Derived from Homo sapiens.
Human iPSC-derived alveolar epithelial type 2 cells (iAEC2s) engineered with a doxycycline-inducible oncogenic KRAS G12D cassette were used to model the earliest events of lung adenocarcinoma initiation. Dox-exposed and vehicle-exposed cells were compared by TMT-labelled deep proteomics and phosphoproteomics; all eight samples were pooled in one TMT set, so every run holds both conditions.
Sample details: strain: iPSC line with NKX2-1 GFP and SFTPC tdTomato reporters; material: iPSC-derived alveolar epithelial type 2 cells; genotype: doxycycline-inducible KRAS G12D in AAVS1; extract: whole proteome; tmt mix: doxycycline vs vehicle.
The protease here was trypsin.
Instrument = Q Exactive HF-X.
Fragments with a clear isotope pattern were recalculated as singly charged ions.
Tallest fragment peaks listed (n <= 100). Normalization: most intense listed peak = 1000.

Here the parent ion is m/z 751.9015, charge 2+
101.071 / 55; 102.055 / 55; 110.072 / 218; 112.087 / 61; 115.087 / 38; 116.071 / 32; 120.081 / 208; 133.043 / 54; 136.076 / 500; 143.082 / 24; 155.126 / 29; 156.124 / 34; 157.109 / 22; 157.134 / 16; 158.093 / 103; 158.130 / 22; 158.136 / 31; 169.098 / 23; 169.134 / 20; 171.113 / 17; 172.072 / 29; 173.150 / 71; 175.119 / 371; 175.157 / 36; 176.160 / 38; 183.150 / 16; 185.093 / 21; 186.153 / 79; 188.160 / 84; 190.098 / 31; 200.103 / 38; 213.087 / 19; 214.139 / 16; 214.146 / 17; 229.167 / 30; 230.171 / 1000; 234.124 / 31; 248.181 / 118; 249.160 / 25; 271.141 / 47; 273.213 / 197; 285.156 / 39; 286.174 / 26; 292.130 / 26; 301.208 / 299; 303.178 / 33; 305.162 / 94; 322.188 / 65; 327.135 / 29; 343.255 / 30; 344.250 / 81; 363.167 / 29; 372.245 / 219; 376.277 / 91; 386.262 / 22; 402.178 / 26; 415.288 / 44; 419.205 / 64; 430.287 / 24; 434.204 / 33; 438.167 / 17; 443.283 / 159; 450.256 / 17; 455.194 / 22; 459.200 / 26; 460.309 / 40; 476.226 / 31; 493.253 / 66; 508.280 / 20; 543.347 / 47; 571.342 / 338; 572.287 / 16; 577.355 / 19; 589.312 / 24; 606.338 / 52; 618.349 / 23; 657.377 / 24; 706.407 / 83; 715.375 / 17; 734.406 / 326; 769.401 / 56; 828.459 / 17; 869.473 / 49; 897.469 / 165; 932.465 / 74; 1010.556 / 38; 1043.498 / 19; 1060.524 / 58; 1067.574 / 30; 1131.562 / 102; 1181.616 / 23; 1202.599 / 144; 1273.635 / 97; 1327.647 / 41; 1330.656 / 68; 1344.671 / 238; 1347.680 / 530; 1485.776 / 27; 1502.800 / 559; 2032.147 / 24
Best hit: (tmt)-AAAQYYLGNFR, probability 99%
Calculated mass: 1501.7881 Da | Mass error: +0.3 ppm | Matched intensity: 70% | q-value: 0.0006 | Source protein: Tetratricopeptide repeat protein 4 (TTC4, O95801) | Taxon: Homo sapiens | Neutral mass: 1501.788 Da | Residues whose order the peaks leave open: none
Fragment assignments:
cleaved tag	230.17
precursor+	1502.80
immonium Y	136.08
y1+	175.12
b4+	571.34
b5+	734.41
b1+	301.21
b2+	372.25
immonium F	120.08
a1+	273.21
b6+	897.47
b3+	443.28
y10+	1202.60
y1-NH3+	158.09
y9+	1131.56
y2-NH3+	305.16
a5+	706.41
a2+	344.25
y7+	932.47
y4+	493.25
y2+	322.19
y3-NH3+	419.21
immonium R-NH3	112.09
y8+	1060.52
y6+	769.40
immonium Q	101.07
y5+	606.34
a6+	869.47
a4+	543.35
int(AAQ)	271.14
a3+	415.29
int(LGN)	285.16
b7+	1010.56
int(AQ)	200.10
int(AA-CO)	115.09
int(AAQY)	434.20
y4-NH3+	476.23
b8+	1067.57
int(GN)	172.07
int(AQY)	363.17
int(YY)	327.14
int(QY)	292.13
int(AA)	143.08
y5-NH3+	589.31
b9+	1181.62
y1-H2O+	157.11
int(QYY)	455.19
y8-NH3+	1043.50
int(LG)	171.11